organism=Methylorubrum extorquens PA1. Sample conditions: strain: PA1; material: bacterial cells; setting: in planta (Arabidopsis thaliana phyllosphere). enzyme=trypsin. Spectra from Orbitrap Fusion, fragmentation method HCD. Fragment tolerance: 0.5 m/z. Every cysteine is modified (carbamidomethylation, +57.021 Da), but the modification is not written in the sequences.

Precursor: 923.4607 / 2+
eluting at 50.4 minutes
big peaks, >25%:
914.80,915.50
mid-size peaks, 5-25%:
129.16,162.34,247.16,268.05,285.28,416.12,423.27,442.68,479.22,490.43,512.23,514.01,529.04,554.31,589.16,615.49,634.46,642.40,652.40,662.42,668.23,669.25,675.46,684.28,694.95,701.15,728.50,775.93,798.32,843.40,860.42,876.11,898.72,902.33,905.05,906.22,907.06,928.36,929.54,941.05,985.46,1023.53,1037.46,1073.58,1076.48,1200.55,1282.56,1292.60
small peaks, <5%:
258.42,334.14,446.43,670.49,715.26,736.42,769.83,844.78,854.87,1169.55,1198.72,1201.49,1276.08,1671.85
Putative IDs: {"QRPGDNKWSMTIWAR": "85%"}
Modifications: none
Precursor error: -1.9 ppm
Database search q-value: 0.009
Matched peaks: 1292.60: y10 | 285.28: b2 | 554.31: b5 | 668.23: b6 | 1200.55: b10 | 1671.85: b14 | 268.05: b2-NH3 | 914.80: p-H2O²⁺ | 1201.49: b10+i